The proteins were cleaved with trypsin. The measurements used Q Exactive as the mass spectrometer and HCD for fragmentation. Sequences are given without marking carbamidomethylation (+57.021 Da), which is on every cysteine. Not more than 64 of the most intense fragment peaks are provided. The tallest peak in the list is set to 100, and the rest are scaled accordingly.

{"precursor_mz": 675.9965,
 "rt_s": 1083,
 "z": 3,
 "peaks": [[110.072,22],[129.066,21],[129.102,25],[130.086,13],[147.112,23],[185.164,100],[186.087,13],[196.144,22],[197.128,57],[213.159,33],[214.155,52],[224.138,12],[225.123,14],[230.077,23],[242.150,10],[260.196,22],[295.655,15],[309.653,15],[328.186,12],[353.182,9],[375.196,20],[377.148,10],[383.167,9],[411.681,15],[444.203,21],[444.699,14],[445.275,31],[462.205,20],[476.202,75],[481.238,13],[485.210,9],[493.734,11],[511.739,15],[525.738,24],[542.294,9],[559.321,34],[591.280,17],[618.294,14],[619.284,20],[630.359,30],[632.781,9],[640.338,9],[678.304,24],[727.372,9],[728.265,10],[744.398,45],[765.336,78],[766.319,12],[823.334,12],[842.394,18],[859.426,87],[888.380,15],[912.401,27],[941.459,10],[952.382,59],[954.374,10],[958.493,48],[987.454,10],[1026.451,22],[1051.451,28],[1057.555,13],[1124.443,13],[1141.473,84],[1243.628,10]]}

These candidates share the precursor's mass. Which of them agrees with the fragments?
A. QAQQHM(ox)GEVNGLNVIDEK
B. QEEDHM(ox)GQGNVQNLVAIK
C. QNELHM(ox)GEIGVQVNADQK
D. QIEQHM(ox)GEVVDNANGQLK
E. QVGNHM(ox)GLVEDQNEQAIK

The answer is QIEQHM(ox)GEVVDNANGQLK, option D. The b and y ion matches total 1 for A, 2 for B, 2 for C, 12 for D and 2 for E.

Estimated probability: 99%
Assigned peaks: 110.072 immonium H, 129.102 y1-H2O, 130.086 y1-NH3, 147.112 y1, 186.087 int(NA), 214.155 a2, 224.138 b2-H2O, 225.123 b2-NH3, 230.077 int(DN), 242.150 b2, 260.196 y2, 309.653 b5-H2O²⁺, 328.186 int(EVV), 353.182 b3-H2O, 383.167 b6-H2O²⁺, 411.681 b7-H2O²⁺, 445.275 y4, 476.202 b8-H2O²⁺, 481.238 b4-H2O, 485.210 b8²⁺, 525.738 b9-H2O²⁺, 542.294 y5-NH3, 559.321 y5, 618.294 b5-H2O, 619.284 b5-NH3, 630.359 y6, 632.781 b11-H2O²⁺, 727.372 y7-NH3, 744.398 y7, 765.336 b6-H2O, 766.319 b6-NH3, 823.334 b7-NH3, 842.394 y8-NH3, 859.426 y8, 941.459 y9-NH3, 952.382 b8-NH3, 958.493 y9, 1051.451 b9-NH3, 1057.555 y10, 1243.628 y12